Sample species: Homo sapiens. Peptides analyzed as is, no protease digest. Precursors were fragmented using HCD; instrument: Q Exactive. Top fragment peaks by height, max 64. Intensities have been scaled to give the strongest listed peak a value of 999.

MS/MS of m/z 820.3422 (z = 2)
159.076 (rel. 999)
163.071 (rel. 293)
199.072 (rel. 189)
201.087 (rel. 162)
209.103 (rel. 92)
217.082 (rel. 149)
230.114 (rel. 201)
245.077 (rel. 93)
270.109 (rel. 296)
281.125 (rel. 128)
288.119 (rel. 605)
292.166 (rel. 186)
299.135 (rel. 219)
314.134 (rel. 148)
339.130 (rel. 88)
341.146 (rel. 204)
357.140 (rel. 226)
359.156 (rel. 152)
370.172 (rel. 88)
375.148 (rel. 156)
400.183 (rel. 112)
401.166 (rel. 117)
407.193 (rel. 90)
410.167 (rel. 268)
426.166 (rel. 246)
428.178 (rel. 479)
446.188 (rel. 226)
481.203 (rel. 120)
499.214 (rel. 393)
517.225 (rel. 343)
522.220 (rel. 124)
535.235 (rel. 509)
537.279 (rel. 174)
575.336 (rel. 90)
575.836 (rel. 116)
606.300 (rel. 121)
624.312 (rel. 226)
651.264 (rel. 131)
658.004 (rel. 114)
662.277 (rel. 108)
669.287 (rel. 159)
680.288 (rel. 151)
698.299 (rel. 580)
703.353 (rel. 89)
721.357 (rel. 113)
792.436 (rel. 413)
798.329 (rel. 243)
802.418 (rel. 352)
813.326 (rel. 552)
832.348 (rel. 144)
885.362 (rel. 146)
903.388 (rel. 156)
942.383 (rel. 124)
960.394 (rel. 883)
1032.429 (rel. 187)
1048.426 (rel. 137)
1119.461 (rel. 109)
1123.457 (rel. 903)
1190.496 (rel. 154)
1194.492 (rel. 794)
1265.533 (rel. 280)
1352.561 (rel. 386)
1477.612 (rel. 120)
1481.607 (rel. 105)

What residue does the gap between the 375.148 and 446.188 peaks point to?
The observed gap, 71.040, agrees with the residue mass of alanine (A), 71.037.

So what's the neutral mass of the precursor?
1638.670 Da, from (m/z − 1.00728) × 2.

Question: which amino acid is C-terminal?
Glycine, symbol G.

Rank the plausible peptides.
{"SAESAAYFDYKDESG": "99%"}

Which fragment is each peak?
163.071 y2, 535.235 y5, 698.299 y6, 813.326 y7, 960.394 y8, 1123.457 y9, 1194.492 y10, 1265.533 y11, 1352.561 y12, 1481.607 y13, 159.076 b2, 288.119 b3, 375.148 b4, 446.188 b5, 517.225 b6, 680.288 b7, 942.383 b9, 1477.612 b13, 270.109 b3-H2O, 357.140 b4-H2O, 428.178 b5-H2O, 499.214 b6-H2O, 662.277 b7-H2O, 199.072 ES-H2O internal, 201.087 AE internal, 217.082 ES internal, 230.114 SAA internal, 245.077 DE internal, 292.166 YK internal, 359.156 AESA internal, 407.193 DYK internal, 426.166 YFD internal, 522.220 DYKD internal

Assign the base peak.
For m/z 159.076, the assignment is b2: the first 2 residues (SA), charge 1+.